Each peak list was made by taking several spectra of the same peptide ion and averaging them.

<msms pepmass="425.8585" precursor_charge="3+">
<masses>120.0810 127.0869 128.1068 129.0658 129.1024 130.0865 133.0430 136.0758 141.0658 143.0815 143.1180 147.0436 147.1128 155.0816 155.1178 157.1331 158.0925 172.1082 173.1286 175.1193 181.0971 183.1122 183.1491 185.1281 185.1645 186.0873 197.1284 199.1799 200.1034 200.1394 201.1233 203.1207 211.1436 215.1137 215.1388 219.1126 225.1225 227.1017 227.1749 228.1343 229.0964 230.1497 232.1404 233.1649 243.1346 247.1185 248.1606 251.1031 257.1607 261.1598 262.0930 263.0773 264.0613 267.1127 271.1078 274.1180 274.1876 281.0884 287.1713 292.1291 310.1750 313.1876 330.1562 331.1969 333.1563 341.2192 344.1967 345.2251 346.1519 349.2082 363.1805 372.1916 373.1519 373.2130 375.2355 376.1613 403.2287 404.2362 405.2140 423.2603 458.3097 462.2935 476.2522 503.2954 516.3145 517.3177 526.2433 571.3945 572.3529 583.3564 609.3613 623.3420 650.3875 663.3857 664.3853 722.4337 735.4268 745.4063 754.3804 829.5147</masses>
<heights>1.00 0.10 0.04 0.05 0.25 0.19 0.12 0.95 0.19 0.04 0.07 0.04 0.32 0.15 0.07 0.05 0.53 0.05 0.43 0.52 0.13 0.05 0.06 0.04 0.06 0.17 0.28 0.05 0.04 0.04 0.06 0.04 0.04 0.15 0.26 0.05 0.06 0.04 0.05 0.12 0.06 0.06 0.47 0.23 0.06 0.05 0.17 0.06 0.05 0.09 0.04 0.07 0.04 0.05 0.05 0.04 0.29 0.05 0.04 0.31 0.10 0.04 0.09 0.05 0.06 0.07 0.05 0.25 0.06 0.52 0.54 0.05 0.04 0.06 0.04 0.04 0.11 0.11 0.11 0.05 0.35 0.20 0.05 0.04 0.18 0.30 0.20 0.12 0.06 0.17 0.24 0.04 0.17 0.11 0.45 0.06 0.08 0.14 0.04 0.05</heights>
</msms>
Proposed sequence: YQLANC(cam)YMGR, probability 99%
PTMs: carbamidomethylation on C6
Chemical formula: C54H82N16O16S2
Theoretical neutral mass: 1274.5536 Da
Intensity explained: 28%
Bond coverage: 7 of 9
Peak labels: imm C(cam) at 133.04, imm Y at 136.08, y(1)-17 at 158.09, y(1) at 175.12, y(2)-17 at 215.11, y(2) at 232.14, b(2)-18 at 274.12, b(2) at 292.13, int. QLA at 313.19, y(3)-17 at 346.15, y(3) at 363.18, b(3) at 405.21, b(4) at 476.25, y(4) at 526.24

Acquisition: The sample was taken from Escherichia coli. The fragments were produced by HCD.